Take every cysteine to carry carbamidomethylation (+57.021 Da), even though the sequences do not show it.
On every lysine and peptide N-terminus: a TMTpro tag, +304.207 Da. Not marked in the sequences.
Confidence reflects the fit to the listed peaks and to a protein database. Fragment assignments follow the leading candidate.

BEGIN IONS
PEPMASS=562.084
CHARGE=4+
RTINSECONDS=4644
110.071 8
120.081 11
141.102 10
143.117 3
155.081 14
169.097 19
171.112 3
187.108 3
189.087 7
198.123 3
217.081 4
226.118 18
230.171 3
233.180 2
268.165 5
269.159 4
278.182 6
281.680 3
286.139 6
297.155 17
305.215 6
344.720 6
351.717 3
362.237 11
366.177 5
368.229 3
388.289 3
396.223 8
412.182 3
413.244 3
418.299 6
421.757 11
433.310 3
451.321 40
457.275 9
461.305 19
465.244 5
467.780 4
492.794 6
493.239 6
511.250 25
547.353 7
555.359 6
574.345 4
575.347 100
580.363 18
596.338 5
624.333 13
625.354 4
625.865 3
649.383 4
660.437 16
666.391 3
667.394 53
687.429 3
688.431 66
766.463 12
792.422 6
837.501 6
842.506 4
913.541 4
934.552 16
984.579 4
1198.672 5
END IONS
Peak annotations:
* 451.32 = y1 +K
* 580.36 = y2 +E
* 667.39 = y3 +S
* 766.46 = y4 +V
* 837.50 = y5 +A
* 934.55 = y6 +P
* 467.78 = y6(2+)
* 362.24 = b1 +G
* 461.31 = b2 +V
* 575.35 = b3 +N
* 688.43 = b4 +L
* 842.51 = b6 +PG
* 913.54 = b7 +A
* 984.58 = b8 +A
* 1198.67 = b10 +VD
* 281.68 = y2-18(2+)
* 649.38 = y3-18
* 433.31 = a2
* 547.35 = a3
* 660.44 = a4
* 141.10 = int PA-28
* 143.12 = int AV-28
* 155.08 = int PG
* 169.10 = int PA
* 171.11 = int AV
* 187.11 = int VS
* 189.09 = int SE-28
* 217.08 = int SE
* 226.12 = int PGA
* 268.17 = int LPG
* 286.14 = int AVD
* 297.16 = int PGAA
* 396.22 = int PGAAV
* 511.25 = int PGAAVD
* 305.22 = whole tag
Likeliest peptide: GVNLPGAAVDLPAVSEK (prob. 99%)
PTMs: only the fixed ones
Explained intensity: 78%
Cleavages seen: 14 of 16
Protein match: Pyruvate kinase PKM (PKM, P14618)
Observed mass: 2244.307 Da
Order taken from the database: P5-G6, V9-D10

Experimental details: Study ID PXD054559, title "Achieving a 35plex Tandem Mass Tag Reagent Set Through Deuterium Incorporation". In terms of species, the sample is from Homo sapiens. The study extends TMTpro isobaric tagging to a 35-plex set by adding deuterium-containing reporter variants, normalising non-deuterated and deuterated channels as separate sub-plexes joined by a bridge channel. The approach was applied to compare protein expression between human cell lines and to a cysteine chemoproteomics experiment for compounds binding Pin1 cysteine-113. Experimental condition: material: cells. The sample was digested using trypsin. The data were collected using HCD fragmentation.